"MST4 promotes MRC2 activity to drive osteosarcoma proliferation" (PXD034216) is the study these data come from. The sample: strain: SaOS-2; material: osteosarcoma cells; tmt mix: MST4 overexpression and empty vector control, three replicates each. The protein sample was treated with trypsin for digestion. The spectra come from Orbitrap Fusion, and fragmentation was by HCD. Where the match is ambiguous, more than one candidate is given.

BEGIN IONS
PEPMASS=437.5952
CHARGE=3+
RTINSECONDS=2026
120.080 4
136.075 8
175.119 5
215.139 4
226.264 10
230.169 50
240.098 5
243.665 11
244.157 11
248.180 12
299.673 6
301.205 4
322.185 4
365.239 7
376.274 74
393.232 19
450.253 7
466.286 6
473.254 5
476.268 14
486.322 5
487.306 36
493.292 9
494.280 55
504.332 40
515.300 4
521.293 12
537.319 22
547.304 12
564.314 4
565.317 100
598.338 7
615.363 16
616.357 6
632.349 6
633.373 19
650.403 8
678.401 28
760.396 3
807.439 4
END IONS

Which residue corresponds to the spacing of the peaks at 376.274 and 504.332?
The observed gap, 128.058, agrees with the residue mass of glutamine (Q), 128.059.

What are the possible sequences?
* (+229.16)-YTALEQK(+229.16) (confidence 99%)

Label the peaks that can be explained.
565.32 is b3 | 376.27 is y1 | 494.28 is b2 | 230.17 is tag ion | 504.33 is y2 | 487.31 is y2-NH3 | 678.40 is b4 | 537.32 is a3 | 393.23 is b1 | 633.37 is y3 | 615.36 is y3-H2O | 476.27 is b2-H2O | 547.30 is b3-H2O | 244.16 is y2-NH3^2 | 136.08 is imm. Y | 650.40 is a4 | 365.24 is a1 | 466.29 is a2 | 486.32 is y2-H2O | 807.44 is b5

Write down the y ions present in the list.
y1, y2 and y3.

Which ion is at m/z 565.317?
m/z 565.317 is identified as b3, representing the first 3 residues (YTA), charge 1+.

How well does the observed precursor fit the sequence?
The theoretical value, m/z 437.5955, yields a relative error of -0.7 ppm.

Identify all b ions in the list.
b1, b2, b3, b4 and b5.